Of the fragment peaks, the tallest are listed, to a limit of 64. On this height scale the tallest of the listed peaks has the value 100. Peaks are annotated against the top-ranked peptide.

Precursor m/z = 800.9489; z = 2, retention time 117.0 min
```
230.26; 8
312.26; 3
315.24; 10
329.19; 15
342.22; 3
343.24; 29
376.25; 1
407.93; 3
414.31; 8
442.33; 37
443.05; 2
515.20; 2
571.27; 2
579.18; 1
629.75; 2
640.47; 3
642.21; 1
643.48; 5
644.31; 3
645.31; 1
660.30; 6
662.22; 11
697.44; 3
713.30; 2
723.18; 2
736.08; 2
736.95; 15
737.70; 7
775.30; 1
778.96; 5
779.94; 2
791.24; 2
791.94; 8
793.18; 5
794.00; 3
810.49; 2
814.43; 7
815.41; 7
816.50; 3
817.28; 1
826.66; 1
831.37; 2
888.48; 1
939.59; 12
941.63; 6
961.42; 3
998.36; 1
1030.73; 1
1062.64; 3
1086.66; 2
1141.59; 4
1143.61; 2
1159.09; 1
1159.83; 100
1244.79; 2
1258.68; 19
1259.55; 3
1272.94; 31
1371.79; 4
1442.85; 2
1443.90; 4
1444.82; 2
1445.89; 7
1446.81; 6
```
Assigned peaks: 329.19 -> y3, 515.20 -> y5, 662.22 -> y6, 791.24 -> y7, 961.42 -> y9, 1062.64 -> y10, 1159.83 -> y11, 1258.68 -> y12, 343.24 -> b1, 442.33 -> b2, 640.47 -> b4, 697.44 -> b5, 939.59 -> b7, 1086.66 -> b8, 1272.94 -> b10, 312.26 -> y3-NH3, 1141.59 -> y11-H2O, 315.24 -> a1, 414.31 -> a2, 1244.79 -> a10, 791.94 -> prec-H2O^2+, 1259.55 -> y12 iso1
Peptide call: (tmt)-LVPTGLEFGEPGR 99%
Elemental formula: C70[13C]4H118N17[15N]O21 | Precursor error: +0.6 ppm | Bond coverage: 9 of 12 | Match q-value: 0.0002 | From protein: Nucleolar protein 1 (PAPYR_1303, A0ABQ8UXL4) | Organism: Paratrimastix pyriformis | Measured neutral mass: 1599.883 Da

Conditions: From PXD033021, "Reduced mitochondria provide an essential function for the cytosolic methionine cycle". The biological material was derived from Paratrimastix pyriformis. The sample: material: cells; tmt channels: differential centrifugation subcellular fractions (LOPIT). Enzymatic digestion was performed using trypsin. These are CID spectra acquired on Orbitrap Fusion. Fragments were measured at unit resolution, so match them within 0.5 m/z.